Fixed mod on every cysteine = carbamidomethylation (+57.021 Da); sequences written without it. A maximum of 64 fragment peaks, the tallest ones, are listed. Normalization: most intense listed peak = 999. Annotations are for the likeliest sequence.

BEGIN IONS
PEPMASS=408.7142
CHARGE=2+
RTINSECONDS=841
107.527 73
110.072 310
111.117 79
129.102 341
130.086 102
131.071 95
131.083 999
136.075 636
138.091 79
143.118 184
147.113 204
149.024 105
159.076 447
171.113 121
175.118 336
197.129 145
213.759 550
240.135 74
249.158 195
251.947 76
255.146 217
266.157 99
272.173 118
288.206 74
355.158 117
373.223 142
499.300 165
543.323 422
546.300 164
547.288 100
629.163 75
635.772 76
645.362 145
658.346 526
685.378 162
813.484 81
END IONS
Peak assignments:
175.118  y1
272.173  y2
373.223  y3
543.323  y5
658.346  y6
159.076  b2
255.146  y2-NH3
131.083  a2
143.118  internal GL-CO
171.113  internal GL
Best candidate: SADGLTPR, probability 0.99
Modifications: none
Chemical formula: C33H57N11O13
Calculated mass: 815.4137 Da
Explained intensity: 45%
From protein: Polyphosphate kinase (ppk, P9WHV9)
Position in protein: 115-122
Organism: Mycobacterium tuberculosis
Observed mass: 815.414 Da

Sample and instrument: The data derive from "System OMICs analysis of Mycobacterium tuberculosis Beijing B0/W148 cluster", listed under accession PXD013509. Sample source (organism): Mycobacterium tuberculosis. Sample conditions: material: cells; medium: Middlebrook 7H9 with OADC; extract: whole-cell lysate, in-gel trypsin digest. Cleavage enzyme: trypsin. Mass spectrometer: Q Exactive.